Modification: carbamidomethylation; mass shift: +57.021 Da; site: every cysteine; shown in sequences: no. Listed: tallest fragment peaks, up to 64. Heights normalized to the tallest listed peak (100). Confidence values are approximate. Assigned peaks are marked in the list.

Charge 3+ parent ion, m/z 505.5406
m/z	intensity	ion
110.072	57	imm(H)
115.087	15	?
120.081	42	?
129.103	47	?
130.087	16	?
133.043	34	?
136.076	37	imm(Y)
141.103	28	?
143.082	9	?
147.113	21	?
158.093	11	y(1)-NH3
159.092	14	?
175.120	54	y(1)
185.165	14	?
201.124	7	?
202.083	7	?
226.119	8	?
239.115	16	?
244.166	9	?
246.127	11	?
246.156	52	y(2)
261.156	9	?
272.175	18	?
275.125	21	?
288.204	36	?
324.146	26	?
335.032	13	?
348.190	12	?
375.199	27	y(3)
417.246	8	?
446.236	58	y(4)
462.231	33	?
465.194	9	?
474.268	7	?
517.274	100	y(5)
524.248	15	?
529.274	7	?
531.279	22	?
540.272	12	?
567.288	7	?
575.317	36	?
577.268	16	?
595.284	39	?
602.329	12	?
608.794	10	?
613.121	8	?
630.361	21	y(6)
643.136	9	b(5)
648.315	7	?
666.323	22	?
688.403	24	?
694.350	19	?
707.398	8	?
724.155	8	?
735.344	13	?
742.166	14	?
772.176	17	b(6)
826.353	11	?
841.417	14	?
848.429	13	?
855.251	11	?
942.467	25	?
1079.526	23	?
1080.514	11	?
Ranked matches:
  SSHYDELLAAEAR plus an iron(III) ion in place of three protons (+52.911 Da), site not determined (90%)
Source protein: Staphylococcal nuclease domain-containing protein 1 (SND1, Q7KZF4); Protein's organism: Homo sapiens

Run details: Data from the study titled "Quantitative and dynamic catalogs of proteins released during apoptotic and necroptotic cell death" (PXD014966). The analysed material came from Homo sapiens. The study maps proteins released by human myeloid cells undergoing TNF-induced apoptosis or necroptosis using label-free proteomics in time-course experiments. These runs are total proteomes of cells treated with vehicle, a caspase inhibitor, or TNF plus a SMAC mimetic for 1 to 7 hours. Sample conditions: treatment: vehicle (DMSO); time: 7 h; method: label-free. Cleaved with trypsin. Fragmentation used: HCD.